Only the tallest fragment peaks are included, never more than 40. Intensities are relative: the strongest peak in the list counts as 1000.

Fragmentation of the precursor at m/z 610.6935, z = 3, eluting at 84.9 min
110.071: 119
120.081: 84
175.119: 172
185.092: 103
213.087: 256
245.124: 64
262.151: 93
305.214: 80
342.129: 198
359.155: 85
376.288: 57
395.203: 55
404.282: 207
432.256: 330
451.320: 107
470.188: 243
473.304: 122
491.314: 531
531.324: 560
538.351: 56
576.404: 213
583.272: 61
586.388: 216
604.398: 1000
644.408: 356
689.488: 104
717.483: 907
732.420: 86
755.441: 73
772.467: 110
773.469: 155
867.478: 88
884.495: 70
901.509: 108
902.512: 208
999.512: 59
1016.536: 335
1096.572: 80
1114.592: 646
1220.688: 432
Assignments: 175.119 -> y1, 185.092 -> internal PD-CO, 213.087 -> internal PD, 245.124 -> y2-NH3, 262.151 -> y2, 305.214 -> tag ion, 342.129 -> internal PDE, 376.288 -> a1, 404.282 -> b1, 432.256 -> y4, 470.188 -> internal PDEQ, 473.304 -> b2-H2O, 491.314 -> b2, 531.324 -> y5, 576.404 -> a3, 583.272 -> internal PDEQI, 586.388 -> b3-H2O, 604.398 -> b3, 644.408 -> y6, 689.488 -> a4, 717.483 -> b4, 755.441 -> y7-NH3, 772.467 -> y7, 901.509 -> y8, 999.512 -> y9-NH3, 1016.536 -> y9, 1096.572 -> y10-NH3
Best hit: [TMTpro]-VSLLPDEQIVGISR (prob. 0.99)
PTMs: a TMTpro tag on the N-terminus; Chemical formula: C75[13C]7H141N19[15N]2O25; Share of listed intensity explained: 75%; Cleavages seen: 12 of 13; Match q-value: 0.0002; Protein: Synaptotagmin-12 (Syt12, P97610); Species: Rattus norvegicus; Observed mass: 1829.059 Da

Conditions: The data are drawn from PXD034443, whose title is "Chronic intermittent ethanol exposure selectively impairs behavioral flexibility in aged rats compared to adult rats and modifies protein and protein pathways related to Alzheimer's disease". The biological material was derived from Rattus norvegicus. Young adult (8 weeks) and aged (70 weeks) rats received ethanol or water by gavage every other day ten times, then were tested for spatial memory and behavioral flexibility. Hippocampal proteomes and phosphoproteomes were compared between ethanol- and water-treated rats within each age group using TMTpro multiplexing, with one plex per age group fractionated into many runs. Sample details: material: hippocampus; time: aged (70 weeks old at start); tmt mix: ethanol gavage and water gavage rats; fraction: 17. The proteins had been digested by trypsin. The mass spectrometer was Q Exactive HF.